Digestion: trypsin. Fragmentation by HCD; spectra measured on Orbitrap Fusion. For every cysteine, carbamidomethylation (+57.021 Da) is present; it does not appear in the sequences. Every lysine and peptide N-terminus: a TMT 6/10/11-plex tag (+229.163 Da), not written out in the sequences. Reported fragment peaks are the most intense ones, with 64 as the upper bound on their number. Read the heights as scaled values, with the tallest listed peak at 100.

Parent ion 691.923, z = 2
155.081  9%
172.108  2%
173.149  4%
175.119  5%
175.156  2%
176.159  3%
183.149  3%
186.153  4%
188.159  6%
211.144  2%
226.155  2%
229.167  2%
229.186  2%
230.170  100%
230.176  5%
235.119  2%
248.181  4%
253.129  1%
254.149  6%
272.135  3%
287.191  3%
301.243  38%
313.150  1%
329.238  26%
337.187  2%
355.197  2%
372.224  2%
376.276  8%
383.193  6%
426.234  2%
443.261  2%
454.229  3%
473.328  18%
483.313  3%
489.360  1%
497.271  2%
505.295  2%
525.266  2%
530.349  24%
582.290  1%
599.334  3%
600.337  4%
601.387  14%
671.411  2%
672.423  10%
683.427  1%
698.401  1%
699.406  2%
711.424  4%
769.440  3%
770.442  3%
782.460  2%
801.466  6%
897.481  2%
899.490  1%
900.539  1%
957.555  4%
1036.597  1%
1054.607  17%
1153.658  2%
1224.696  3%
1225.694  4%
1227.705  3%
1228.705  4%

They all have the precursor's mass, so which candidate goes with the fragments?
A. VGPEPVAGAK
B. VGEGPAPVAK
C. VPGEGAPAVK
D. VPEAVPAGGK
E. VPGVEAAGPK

Choose E, VPGVEAAGPK. b and y ions matched to peaks: 5 for A, 3 for B, 6 for C, 4 for D and 13 for E.

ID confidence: very strong, 99%
Explained peaks: 230.170 (tag ion); 301.243 (a1); 329.238 (b1); 530.349 (y3); 473.328 (y2); 1054.607 (y9); 601.387 (y4); 672.423 (y5); 155.081 (int PG); 376.276 (y1); 801.466 (y6); 383.193 (int PGVE); 254.149 (int PGV); 711.424 (b5); 957.555 (y8); 454.229 (int PGVEA); 483.313 (b3); 782.460 (b6); 525.266 (int PGVEAA); 1036.597 (y9-H2O); 683.427 (a5); 900.539 (y7)